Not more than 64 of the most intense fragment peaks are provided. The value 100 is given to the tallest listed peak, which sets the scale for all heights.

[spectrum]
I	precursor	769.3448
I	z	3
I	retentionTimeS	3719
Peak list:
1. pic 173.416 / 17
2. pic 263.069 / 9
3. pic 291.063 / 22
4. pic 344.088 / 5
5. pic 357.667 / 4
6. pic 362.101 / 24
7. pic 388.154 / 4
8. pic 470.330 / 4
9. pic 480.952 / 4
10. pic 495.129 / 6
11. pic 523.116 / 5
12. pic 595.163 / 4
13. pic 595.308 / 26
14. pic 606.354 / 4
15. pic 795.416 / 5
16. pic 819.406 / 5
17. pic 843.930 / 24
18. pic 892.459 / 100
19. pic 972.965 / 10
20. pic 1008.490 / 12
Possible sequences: {"C[Carboxymethyl]EAC[Carboxymethyl]PPGYSGPTHQGVGLAFAK": 0.90}
Formula: C100H148N26O33S2
Calculated mass: 2305.0144 Da
Share of listed intensity explained: 75%
Cleavages seen: 6 of 21
Organism: Homo sapiens
What each peak is: 606.354 is y6 | 795.416 is y16^2 | 843.930 is y17^2 | 892.459 is y18^2 | 972.965 is y19^2 | 1008.490 is y20^2 | 291.063 is b2 | 362.101 is b3 | 523.116 is b4 | 344.088 is b3-H2O | 263.069 is a2

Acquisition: Sampled organism(s): Homo sapiens. Sample details: strain: adipose-derived mesenchymal stromal cells; material: conditioned medium; treatment: none (resting); extract: proteins retained on 3 kDa filter. enzyme=trypsin. Mass spectrometer: Orbitrap Fusion.